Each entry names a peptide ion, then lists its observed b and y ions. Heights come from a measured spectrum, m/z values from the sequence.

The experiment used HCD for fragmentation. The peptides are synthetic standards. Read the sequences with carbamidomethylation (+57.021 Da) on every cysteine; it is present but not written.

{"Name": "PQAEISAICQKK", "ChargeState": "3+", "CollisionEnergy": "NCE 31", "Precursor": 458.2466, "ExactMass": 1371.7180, "data": [[147.113, 22, "y1"], [226.119, 39, "b2"], [275.208, 19, "y2"], [282.152, 13, "y4(2+)"], [297.156, 22, "b3"], [338.694, 21, "y5(2+)"], [374.213, 14, "y6(2+)"], [403.266, 5, "y3"], [417.729, 19, "y7(2+)"], [426.198, 71, "b4"], [474.271, 18, "y8(2+)"], [538.792, 5, "y9(2+)"], [539.282, 29, "b5"], [563.297, 100, "y4"], [574.311, 37, "y10(2+)"], [626.314, 14, "b6"], [638.340, 16, "y11(2+)"], [676.381, 45, "y5"], [697.352, 15, "b7"], [747.418, 34, "y6"], [834.450, 42, "y7"], [947.534, 11, "y8"]]}

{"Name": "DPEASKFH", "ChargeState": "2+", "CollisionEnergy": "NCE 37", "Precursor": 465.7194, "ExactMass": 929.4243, "data": [[156.077, 100, "y1"], [213.087, 5, "b2"], [303.145, 7, "y2"], [342.130, 2, "b3"], [408.206, 4, "y7(2+)"], [431.240, 2, "y3"], [589.309, 5, "y5"], [718.352, 4, "y6"]]}

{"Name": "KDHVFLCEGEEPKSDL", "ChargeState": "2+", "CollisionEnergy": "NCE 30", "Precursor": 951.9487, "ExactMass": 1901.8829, "data": [[244.129, 6, "b2"], [381.188, 20, "b3"], [462.256, 19, "y4"], [480.257, 41, "b4"], [559.309, 100, "y5"], [627.325, 19, "b5"], [672.798, 4, "b11(2+)"], [688.351, 8, "y6"], [721.324, 3, "b12(2+)"], [740.409, 24, "b6"], [785.372, 10, "b13(2+)"], [828.888, 19, "b14(2+)"], [830.388, 24, "y14(2+)"], [874.415, 12, "y8"], [886.401, 36, "b15(2+)"], [887.901, 11, "y15(2+)"], [900.440, 12, "b7"], [1003.458, 9, "y9"], [1029.482, 14, "b8"], [1086.504, 6, "b9"], [1163.489, 13, "y10"], [1215.546, 13, "b10"], [1276.573, 15, "y11"], [1344.589, 45, "b11"], [1423.641, 20, "y12"]]}

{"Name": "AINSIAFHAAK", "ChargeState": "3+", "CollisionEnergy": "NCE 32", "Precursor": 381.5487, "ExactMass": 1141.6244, "data": [[147.113, 13, "y1"], [185.128, 29, "b2"], [213.627, 3, "y4(2+)"], [218.150, 9, "y2"], [287.161, 4, "y5(2+)"], [289.187, 24, "y3"], [299.171, 2, "b3"], [322.679, 10, "y6(2+)"], [379.221, 5, "y7(2+)"], [386.203, 3, "b4"], [422.737, 4, "y8(2+)"], [426.246, 39, "y4"], [427.730, 3, "b8(2+)"], [479.759, 1, "y9(2+)"], [573.314, 35, "y5"], [644.352, 100, "y6"], [757.436, 21, "y7"], [844.468, 8, "y8"], [854.452, 7, "b8"], [958.510, 1, "y9"]]}

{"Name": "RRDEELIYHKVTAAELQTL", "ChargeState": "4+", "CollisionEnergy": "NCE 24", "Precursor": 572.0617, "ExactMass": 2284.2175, "data": [[132.102, 29, "y1"], [214.622, 2, "b3(2+)"], [233.150, 51, "y2"], [361.208, 3, "y3"], [447.574, 12, "b10(3+)"], [456.749, 2, "b7(2+)"], [480.597, 12, "b11(3+)"], [514.279, 20, "b12(3+)"], [537.958, 3, "b13(3+)"], [538.280, 5, "b8(2+)"], [561.637, 8, "b14(3+)"], [603.335, 3, "y5"], [604.651, 50, "b15(3+)"], [606.810, 7, "b9(2+)"], [642.346, 74, "b16(3+)"], [685.032, 100, "b17(3+)"], [718.715, 20, "b18(3+)"], [720.391, 3, "b11(2+)"], [906.474, 4, "b15(2+)"], [963.016, 9, "b16(2+)"]]}

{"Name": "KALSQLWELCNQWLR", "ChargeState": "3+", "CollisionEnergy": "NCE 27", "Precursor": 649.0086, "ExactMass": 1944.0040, "data": [[175.119, 35, "y1"], [288.203, 27, "y2"], [313.223, 6, "b3"], [414.242, 18, "b7(2+)"], [438.711, 18, "y6(2+)"], [474.282, 29, "y3"], [478.764, 15, "b8(2+)"], [495.253, 22, "y7(2+)"], [528.314, 16, "b5"], [535.306, 7, "b9(2+)"], [602.341, 21, "y4"], [615.321, 5, "b10(2+)"], [641.398, 69, "b6"], [652.814, 13, "y9(2+)"], [716.384, 68, "y5"], [736.372, 16, "b12(2+)"], [827.477, 47, "b7"], [829.411, 5, "b13(2+)"], [876.414, 100, "y6"], [956.520, 68, "b8"], [989.499, 55, "y7"], [1069.604, 28, "b9"], [1118.541, 42, "y8"]]}

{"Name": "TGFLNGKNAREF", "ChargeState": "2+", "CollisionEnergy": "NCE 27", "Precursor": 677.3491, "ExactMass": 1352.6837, "data": [[159.076, 9, "b2"], [166.086, 5, "y1"], [295.129, 2, "y2"], [306.145, 100, "b3"], [411.217, 3, "y7(2+)"], [419.229, 13, "b4"], [451.230, 11, "y3"], [452.238, 2, "b9(2+)"], [468.238, 29, "y8(2+)"], [522.267, 16, "y4"], [524.780, 61, "y9(2+)"], [530.288, 20, "b10(2+)"], [533.272, 8, "b5"], [590.293, 8, "b6"], [594.810, 31, "b11(2+)"], [598.315, 52, "y10(2+)"], [626.825, 28, "y11(2+)"], [636.310, 46, "y5"], [718.388, 4, "b7"], [764.405, 12, "y6"], [821.426, 66, "y7"], [832.431, 5, "b8"], [903.468, 2, "b9"], [935.469, 91, "y8"], [1048.553, 30, "y9"], [1195.622, 3, "y10"]]}

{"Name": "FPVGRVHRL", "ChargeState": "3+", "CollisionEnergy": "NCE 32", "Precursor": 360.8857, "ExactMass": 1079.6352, "data": [[132.102, 1, "y1"], [245.128, 1, "b2"], [262.669, 1, "y4(2+)"], [288.203, 4, "y2"], [340.719, 1, "y5(2+)"], [369.230, 34, "y6(2+)"], [418.764, 100, "y7(2+)"], [425.262, 7, "y3"], [467.291, 69, "y8(2+)"], [524.330, 10, "y4"], [737.453, 1, "y6"], [836.521, 1, "y7"]]}